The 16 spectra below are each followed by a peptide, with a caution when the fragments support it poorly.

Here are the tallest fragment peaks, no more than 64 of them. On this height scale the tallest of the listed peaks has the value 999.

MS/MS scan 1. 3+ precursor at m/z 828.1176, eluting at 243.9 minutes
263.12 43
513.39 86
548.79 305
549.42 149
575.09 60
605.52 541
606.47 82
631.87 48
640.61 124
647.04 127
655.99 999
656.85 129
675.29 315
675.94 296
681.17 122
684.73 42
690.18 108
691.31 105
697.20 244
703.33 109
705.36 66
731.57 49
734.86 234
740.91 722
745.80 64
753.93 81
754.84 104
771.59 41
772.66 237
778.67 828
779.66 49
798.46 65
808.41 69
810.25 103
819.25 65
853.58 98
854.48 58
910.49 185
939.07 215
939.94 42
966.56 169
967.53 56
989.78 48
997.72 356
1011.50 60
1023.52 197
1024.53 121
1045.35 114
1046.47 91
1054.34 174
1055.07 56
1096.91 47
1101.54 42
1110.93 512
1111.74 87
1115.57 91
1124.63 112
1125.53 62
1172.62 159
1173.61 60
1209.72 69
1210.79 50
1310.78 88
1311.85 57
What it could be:
#1 [TMT6plex]-TPEIQVQALTGPNQGITEILM (0.90)
Theoretical neutral mass: 2481.3352 Da; Precursor mass error: -1.7 ppm; Source protein: Enoyl Coenzyme A hydratase domain containing 2 (Predicted), isoform CRA_a (Echdc2, A6JYU2); Position in protein: 31-51
Fragment ions: 263.12 y2; 513.39 b7^2+; 548.79 b8^2+; 605.52 b9^2+; 647.04 b10-H2O^2+; 655.99 b10^2+; 675.29 b11-H2O^2+; 798.46 b5; 939.07 b16^2+; 989.78 b17^2+; 1045.35 b18-H2O^2+; 1054.34 b18^2+; 1101.54 b19-H2O^2+; 1110.93 b19^2+; 1115.57 y10; 1172.62 y11; 1173.61 y11 iso1; 1209.72 b9; 1210.79 b9 iso1; 1310.78 b10; 1311.85 b10 iso1

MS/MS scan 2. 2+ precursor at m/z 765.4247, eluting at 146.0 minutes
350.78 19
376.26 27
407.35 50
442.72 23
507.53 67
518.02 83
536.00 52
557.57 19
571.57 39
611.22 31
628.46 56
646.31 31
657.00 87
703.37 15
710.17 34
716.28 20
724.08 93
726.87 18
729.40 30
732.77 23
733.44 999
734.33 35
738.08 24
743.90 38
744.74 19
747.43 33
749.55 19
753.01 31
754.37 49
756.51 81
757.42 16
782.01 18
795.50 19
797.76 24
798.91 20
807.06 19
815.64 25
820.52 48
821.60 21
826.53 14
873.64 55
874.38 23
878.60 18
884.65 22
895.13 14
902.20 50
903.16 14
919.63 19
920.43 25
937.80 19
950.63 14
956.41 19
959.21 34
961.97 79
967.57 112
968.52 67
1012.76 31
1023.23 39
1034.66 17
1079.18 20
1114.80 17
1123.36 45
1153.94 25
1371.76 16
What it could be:
#1 [TMT6plex]-LFRSSVAYAMR (0.60)
Fragment ions: 442.72 y8^2+; 611.22 y5; 628.46 b3-H2O; 646.31 b3; 733.44 b4; 734.33 b4 iso1; 756.51 precursor-H2O^2+; 820.52 b5; 821.60 b5 iso1

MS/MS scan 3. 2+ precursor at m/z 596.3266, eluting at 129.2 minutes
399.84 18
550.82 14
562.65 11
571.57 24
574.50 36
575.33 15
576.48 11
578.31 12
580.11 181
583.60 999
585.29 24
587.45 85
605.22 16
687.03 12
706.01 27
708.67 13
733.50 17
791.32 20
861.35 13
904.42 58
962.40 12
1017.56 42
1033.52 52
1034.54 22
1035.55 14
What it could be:
#1 [TMT6plex]-TNC[Carbamidomethyl]WLIR (0.90)
Theoretical neutral mass: 1190.6433 Da; Precursor mass error: -3.9 ppm; Source protein: 2-aminomuconic semialdehyde dehydrogenase (Aldh8a1, D3ZXY4); Position in protein: 445-451
Fragment ions: 605.22 b3; 791.32 b4; 904.42 b5; 1017.56 b6

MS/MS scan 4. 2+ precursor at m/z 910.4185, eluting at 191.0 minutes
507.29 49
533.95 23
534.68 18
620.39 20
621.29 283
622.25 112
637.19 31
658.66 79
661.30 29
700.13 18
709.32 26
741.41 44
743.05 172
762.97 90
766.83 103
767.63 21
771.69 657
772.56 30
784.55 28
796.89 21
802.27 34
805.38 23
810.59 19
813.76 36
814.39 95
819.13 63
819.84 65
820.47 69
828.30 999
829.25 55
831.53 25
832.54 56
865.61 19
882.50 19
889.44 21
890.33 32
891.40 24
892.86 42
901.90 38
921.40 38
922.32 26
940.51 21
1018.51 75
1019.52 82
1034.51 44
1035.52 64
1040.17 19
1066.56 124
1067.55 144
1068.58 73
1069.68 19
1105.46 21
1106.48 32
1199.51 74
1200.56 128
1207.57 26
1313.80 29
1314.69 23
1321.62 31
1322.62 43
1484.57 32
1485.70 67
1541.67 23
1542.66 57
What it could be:
#1 [TMT6plex]-NYNPGDQSTDYGIF (0.90)
Theoretical neutral mass: 1818.8263 Da; Precursor mass error: -2.1 ppm
Fragment ions: 507.29 b2; 621.29 b3; 622.25 b3 iso1; 802.27 y7; 890.33 b6; 1018.51 b7; 1105.46 b8; 1199.51 y11; 1321.62 b10; 1484.57 b11; 1541.67 b12

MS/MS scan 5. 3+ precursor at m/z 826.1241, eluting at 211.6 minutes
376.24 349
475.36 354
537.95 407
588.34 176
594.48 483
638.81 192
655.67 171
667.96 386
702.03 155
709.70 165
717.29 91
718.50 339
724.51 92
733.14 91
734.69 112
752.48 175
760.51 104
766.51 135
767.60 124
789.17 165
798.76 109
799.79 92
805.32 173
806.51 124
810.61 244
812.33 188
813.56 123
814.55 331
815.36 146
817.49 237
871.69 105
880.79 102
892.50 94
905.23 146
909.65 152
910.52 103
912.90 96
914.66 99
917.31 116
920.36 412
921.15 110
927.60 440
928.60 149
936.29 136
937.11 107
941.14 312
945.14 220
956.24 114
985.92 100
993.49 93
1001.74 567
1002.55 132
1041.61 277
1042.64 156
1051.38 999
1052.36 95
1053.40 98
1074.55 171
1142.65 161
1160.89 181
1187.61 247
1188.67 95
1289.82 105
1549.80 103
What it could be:
#1 [TMT6plex]-AGGC[Carbamidomethyl]AGGSQVIFTNPLEIVK[TMT6plex] (0.99)
Theoretical neutral mass: 2475.3561 Da; Precursor mass error: -2.3 ppm
Fragment ions: 376.24 y1; 475.36 y2; 537.95 b10^2+; 588.34 y3; 594.48 b11^2+; 667.96 b12^2+; 702.03 y10^2+; 718.50 b13^2+; 766.51 b14-H2O^2+; 880.79 b16^2+; 927.60 y6; 928.60 y6 iso1; 945.14 b17^2+; 1001.74 b18^2+; 1041.61 y7; 1042.64 y7 iso1; 1051.38 b19^2+; 1074.55 b10; 1142.65 y8; 1187.61 b11; 1188.67 b11 iso1; 1289.82 y9; 1549.80 b14

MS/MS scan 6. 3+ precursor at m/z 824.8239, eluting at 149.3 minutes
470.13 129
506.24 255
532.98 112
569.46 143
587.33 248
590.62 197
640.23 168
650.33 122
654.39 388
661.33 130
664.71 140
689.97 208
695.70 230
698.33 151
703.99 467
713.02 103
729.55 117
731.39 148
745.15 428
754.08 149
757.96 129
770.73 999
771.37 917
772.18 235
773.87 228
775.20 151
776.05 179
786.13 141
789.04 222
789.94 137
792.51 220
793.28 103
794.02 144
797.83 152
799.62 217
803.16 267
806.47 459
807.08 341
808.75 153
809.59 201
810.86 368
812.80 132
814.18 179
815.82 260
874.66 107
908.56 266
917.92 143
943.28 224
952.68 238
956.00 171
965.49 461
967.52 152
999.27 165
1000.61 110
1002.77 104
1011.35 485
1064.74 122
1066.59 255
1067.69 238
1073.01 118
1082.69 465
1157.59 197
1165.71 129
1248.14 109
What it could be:
#1 [TMT6plex]-K[TMT6plex]PPTEAPQVTGPIEVPVVR (0.99)
Theoretical neutral mass: 2471.4517 Da; Precursor mass error: -0.8 ppm
Fragment ions: 470.13 y4; 506.24 b5^2+; 569.46 y5; 587.33 b1; 654.39 b8^2+; 698.33 y6; 703.99 b9^2+; 731.39 y14^2+; 908.56 y8; 952.68 b14^2+; 965.49 y9; 1011.35 b5; 1066.59 y10; 1082.69 b6; 1165.71 y11

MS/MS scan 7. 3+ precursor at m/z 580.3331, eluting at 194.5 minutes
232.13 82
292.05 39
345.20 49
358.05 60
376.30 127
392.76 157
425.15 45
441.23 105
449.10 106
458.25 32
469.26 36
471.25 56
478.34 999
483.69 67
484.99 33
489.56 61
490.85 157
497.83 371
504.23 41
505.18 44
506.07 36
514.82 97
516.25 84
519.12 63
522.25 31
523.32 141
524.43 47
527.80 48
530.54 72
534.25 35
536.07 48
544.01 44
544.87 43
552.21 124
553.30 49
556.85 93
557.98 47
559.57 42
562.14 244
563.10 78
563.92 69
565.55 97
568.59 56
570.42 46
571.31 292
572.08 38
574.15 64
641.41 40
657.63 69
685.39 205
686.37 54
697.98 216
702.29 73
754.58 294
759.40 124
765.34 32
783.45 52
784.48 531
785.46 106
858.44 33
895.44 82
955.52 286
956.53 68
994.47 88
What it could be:
#1 [TMT6plex]-GAIVDVPVGDELLGR (0.99)
Theoretical neutral mass: 1737.9828 Da; Precursor mass error: -3.1 ppm
Fragment ions: 232.13 y2; 345.20 y3; 392.76 b6^2+; 441.23 b7^2+ or y4-NH3; 458.25 y4; 471.25 b3; 478.34 y9^2+; 490.85 b8^2+; 527.80 y10^2+; 570.42 b4; 641.41 b11^2+; 685.39 b5; 686.37 b5 iso1; 697.98 b12^2+; 702.29 y6; 754.58 b13^2+; 759.40 y7; 784.48 b6; 785.46 b6 iso1; 858.44 y8; 955.52 y9; 956.53 y9 iso1

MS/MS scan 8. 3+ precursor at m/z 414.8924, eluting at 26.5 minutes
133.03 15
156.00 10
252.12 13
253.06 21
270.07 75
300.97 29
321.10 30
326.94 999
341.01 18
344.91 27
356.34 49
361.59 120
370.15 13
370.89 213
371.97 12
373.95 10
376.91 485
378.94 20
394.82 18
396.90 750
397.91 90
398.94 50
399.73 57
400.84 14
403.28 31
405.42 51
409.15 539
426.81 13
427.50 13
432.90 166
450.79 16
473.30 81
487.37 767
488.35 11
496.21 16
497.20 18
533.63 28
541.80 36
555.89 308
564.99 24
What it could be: none found

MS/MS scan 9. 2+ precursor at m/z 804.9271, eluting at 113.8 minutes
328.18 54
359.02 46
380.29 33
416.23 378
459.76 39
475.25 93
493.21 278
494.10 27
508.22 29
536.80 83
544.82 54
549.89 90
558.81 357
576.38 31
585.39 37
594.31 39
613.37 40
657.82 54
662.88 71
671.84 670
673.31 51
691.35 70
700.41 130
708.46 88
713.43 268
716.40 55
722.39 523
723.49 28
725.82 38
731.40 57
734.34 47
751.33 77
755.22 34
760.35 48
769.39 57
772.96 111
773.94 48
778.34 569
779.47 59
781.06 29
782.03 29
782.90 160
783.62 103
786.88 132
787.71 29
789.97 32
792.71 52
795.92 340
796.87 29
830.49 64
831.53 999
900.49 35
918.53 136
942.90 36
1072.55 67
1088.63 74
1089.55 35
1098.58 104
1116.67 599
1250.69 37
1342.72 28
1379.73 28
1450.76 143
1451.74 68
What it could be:
#1 [TMT6plex]-EK[TMT6plex]DSPTPETF (0.99)
Theoretical neutral mass: 1607.8448 Da; Precursor mass error: -3.2 ppm
Fragment ions: 475.25 y4-H2O; 493.21 y4; 494.10 y4 iso1; 549.89 b6-H2O^2+; 558.81 b6^2+; 576.38 y5-H2O; 594.31 y5; 671.84 b8^2+; 673.31 y6-H2O; 691.35 y6; 713.43 b9-H2O^2+; 716.40 b2; 722.39 b9^2+; 760.35 y7-H2O; 778.34 y7; 779.47 y7 iso1; 795.92 precursor-H2O^2+; 831.53 b3; 900.49 b4-H2O; 918.53 b4; 1088.63 a6; 1098.58 b6-H2O; 1116.67 b6; 1250.69 y9; 1342.72 b8

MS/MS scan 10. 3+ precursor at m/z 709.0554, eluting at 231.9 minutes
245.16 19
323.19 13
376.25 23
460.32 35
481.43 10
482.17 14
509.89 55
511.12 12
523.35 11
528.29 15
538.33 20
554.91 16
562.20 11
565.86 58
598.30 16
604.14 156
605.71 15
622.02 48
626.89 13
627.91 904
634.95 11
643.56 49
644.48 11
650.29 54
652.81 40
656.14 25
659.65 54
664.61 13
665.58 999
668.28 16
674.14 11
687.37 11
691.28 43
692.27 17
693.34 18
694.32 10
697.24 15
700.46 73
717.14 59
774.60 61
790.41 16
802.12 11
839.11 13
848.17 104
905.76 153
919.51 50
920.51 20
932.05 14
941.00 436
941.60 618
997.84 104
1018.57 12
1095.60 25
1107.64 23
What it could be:
#1 [TMT6plex]-EIGNFEVGK[TMT6plex]DFDALL (0.99)
Theoretical neutral mass: 2124.1509 Da; Precursor mass error: -3.1 ppm; Source protein: Guanine deaminase (Gda, Q9WTT6); Position in protein: 385-399
Fragment ions: 509.89 b7^2+; 538.33 b8^2+; 604.14 y9^2+; 643.56 b4; 644.48 b4 iso1; 717.14 b9^2+; 774.60 b10^2+; 848.17 b11^2+; 905.76 b12^2+; 919.51 b6; 920.51 b6 iso1; 941.00 b13^2+; 997.84 b14^2+; 1107.64 y8

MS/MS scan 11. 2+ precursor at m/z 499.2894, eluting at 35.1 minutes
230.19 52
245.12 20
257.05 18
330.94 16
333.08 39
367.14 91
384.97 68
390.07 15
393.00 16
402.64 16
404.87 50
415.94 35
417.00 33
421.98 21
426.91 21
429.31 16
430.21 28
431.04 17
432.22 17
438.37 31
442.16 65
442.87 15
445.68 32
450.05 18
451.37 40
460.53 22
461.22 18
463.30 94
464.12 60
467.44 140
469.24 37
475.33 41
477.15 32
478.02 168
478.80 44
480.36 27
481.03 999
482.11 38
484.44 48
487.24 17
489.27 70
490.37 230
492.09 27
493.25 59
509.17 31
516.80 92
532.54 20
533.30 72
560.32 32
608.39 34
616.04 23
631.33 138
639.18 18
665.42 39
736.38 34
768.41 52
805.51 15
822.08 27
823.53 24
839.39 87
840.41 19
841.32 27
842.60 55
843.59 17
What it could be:
#1 [TMT6plex]-HAAVGASR (0.99)
Theoretical neutral mass: 996.5668 Da; Precursor mass error: -2.5 ppm; Source protein: Electron transfer flavoprotein subunit alpha, mitochondrial (Etfa, P13803); Position in protein: 242-249
Fragment ions: 333.08 y3; 367.14 b1; 438.37 b2; 489.27 y5; 490.37 precursor-H2O^2+; 560.32 y6; 608.39 b4; 631.33 y7; 665.42 b5; 736.38 b6; 823.53 b7

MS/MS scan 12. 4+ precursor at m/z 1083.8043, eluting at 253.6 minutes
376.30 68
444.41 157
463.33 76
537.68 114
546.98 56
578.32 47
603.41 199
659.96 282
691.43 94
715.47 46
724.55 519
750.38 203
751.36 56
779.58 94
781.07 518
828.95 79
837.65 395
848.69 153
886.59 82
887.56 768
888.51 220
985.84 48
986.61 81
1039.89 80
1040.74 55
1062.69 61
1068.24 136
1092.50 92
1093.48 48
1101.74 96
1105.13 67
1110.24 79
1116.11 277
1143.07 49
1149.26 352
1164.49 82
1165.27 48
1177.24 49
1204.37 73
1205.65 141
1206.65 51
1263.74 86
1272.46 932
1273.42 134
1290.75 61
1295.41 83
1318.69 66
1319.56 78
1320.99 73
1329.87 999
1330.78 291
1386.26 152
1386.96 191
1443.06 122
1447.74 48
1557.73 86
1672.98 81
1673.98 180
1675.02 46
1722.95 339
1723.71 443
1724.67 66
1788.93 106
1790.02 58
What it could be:
#1 [TMT6plex]-GYQGDPSSALLELLDPEQNANFLDHYLDVPVDLSK[TMT6plex] with an M+1 precursor (0.80)
Fragment ions: 376.30 y1; 444.41 y6^2+; 463.33 y2; 578.32 b3; 603.41 b10^2+; 659.96 b11^2+; 691.43 y4; 724.55 b12^2+ or y17-H2O^3+; 750.38 b5; 751.36 b5 iso1; 781.07 b13^2+; 837.65 b14^2+; 848.69 y20^3+; 887.56 y6; 888.51 y6 iso1; 986.61 y7; 1092.50 b9; 1093.48 b9 iso1; 1101.74 y8; 1164.49 b20^2+; 1205.65 b10; 1206.65 b10 iso1; 1272.46 y20^2+; 1290.75 a11; 1295.41 b22^2+; 1318.69 b11; 1329.87 y21^2+; 1386.26 y22^2+; 1443.06 y23^2+; 1447.74 b12; 1673.98 b14; 1675.02 b14 iso1; 1722.95 b29^2+; 1788.93 b15; 1790.02 b15 iso1

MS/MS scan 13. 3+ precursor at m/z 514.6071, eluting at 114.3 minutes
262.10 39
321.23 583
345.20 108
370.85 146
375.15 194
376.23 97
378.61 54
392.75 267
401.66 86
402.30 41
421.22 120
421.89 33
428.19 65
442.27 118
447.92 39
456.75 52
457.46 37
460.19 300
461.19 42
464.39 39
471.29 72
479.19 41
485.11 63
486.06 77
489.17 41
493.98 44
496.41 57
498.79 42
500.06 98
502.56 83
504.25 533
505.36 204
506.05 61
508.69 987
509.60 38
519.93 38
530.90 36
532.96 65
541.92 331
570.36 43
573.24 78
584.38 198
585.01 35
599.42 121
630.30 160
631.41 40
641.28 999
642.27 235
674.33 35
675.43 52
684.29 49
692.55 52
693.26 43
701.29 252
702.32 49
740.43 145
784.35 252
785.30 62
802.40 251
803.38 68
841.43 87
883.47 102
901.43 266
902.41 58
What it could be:
#1 [TMT6plex]-N[Deamidated]DIGATVHELSR (0.99)
Theoretical neutral mass: 1540.8048 Da; Precursor mass error: -3.5 ppm; Source protein: Phenylalanine-4-hydroxylase (Pah, P04176); Position in protein: 100-111
Fragment ions: 262.10 y2; 321.23 y5^2+; 345.20 b1; 370.85 y6^2+; 375.15 y3; 392.75 b6-H2O^2+; 401.66 b6^2+; 421.22 y7^2+; 442.27 b7-H2O^2+ or b2-H2O; 456.75 y8^2+; 460.19 b2; 461.19 b2 iso1; 504.25 y4; 505.36 y4 iso1; 508.69 precursor-H2O^3+; 519.93 b8^2+; 541.92 y10^2+; 573.24 b3; 584.38 b9^2+; 599.42 y11^2+; 630.30 b4; 631.41 b4 iso1; 641.28 y5; 642.27 y5 iso1; 701.29 b5; 702.32 b5 iso1; 740.43 y6; 784.35 b6-H2O; 785.30 b6-H2O iso1; 802.40 b6; 803.38 b6 iso1; 841.43 y7; 883.47 b7-H2O; 901.43 b7; 902.41 b7 iso1

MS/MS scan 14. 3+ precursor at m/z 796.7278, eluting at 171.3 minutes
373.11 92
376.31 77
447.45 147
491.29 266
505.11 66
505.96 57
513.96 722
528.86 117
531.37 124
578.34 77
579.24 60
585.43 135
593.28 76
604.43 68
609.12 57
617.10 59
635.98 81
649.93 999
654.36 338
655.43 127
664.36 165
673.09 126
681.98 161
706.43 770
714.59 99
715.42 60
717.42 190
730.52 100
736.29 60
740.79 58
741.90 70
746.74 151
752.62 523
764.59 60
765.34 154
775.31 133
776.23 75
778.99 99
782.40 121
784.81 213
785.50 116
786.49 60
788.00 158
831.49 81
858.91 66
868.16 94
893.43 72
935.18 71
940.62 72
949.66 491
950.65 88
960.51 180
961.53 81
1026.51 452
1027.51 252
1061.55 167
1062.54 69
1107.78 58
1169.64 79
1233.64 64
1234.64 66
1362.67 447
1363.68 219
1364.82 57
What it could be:
#1 [TMT6plex]-TC[Carbamidomethyl]LLNETGDEPFQYK[TMT6plex]N[Deamidated] (0.95)
Theoretical neutral mass: 2387.1721 Da; Precursor mass error: -4.4 ppm; Source protein: Glutamine synthetase (Glul, P09606); Position in protein: 358-373
Fragment ions: 491.29 y2 or b2; 513.96 y6^2+; 531.37 b7^2+; 578.34 y7^2+; 604.43 b3; 635.98 y8^2+; 654.36 y3; 655.43 y3 iso1; 664.36 y9^2+; 673.09 b10-H2O^2+; 681.98 b10^2+; 717.42 b4; 730.52 b11^2+; 765.34 y4-NH3; 782.40 y4; 831.49 b5; 858.91 b13-H2O^2+; 868.16 b13^2+; 949.66 y14^2+ or b14^2+; 960.51 b6; 961.53 b6 iso1; 1026.51 y6; 1027.51 y6 iso1; 1061.55 b7; 1062.54 b7 iso1; 1233.64 b9; 1362.67 b10; 1363.68 b10 iso1

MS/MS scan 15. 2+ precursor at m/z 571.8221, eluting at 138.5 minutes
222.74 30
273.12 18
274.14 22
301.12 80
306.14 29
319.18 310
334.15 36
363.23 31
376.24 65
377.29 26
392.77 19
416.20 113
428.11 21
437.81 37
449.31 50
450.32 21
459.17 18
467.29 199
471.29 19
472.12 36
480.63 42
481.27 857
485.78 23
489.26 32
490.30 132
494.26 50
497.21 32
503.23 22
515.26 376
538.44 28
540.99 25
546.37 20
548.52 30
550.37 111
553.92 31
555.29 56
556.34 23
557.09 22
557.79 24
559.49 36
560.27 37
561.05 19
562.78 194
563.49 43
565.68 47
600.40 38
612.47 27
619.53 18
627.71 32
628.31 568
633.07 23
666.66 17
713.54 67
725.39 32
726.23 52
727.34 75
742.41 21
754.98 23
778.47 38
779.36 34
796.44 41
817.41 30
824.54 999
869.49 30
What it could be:
#1 [TMT6plex]-ADVIPVHY (0.99)
Theoretical neutral mass: 1141.6334 Da; Precursor mass error: -3.3 ppm; Source protein: Tripeptidyl-peptidase 2 (Tpp2, Q64560); Position in protein: 984-991
Fragment ions: 301.12 b1 or y2-H2O; 319.18 y2; 416.20 b2; 481.27 b7^2+; 515.26 y4 or b3; 562.78 precursor-H2O^2+; 600.40 a4; 628.31 y5; 725.39 b5; 727.34 y6; 796.44 a6; 824.54 b6

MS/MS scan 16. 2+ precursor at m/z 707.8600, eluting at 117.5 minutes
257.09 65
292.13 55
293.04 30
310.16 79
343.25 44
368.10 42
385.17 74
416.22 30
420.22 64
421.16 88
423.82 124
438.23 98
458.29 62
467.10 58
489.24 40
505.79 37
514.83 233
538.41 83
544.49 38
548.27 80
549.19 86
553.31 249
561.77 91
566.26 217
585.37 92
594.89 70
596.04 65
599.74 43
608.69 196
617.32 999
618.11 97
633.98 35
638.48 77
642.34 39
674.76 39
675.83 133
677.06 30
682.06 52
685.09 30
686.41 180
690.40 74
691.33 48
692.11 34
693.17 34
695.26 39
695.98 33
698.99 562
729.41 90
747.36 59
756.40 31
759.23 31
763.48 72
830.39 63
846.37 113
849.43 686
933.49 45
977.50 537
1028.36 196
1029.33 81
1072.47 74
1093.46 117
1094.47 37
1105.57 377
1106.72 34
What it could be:
#1 [TMT6plex]-INQTYQQQY (0.99)
Theoretical neutral mass: 1413.7091 Da; Precursor mass error: -2.6 ppm; Source protein: Annexin A4 (Anxa4, P55260); Position in protein: 124-132
Fragment ions: 292.13 y2-H2O; 310.16 y2; 343.25 b1; 420.22 y3-H2O; 421.16 y3-NH3; 438.23 y3; 548.27 y4-H2O; 549.19 y4-NH3; 566.26 y4; 585.37 b3; 686.41 b4; 698.99 precursor-H2O^2+; 729.41 y5; 830.39 y6; 849.43 b5; 977.50 b6; 1072.47 y8; 1105.57 b7; 1106.72 b7 iso1

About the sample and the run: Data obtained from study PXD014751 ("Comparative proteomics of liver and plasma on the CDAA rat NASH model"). The sample material stems from Rattus norvegicus. Recorded for this sample: strain: Han Wistar (RjHan:WI); time: 12 weeks on diet; diet: CDAA and CSAA animals mixed in one TMT plex. The proteins were cleaved with trypsin. Acquisition details: instrument Orbitrap Fusion Lumos, fragmentation CID. MS2 resolution: low (0.5 m/z tolerance).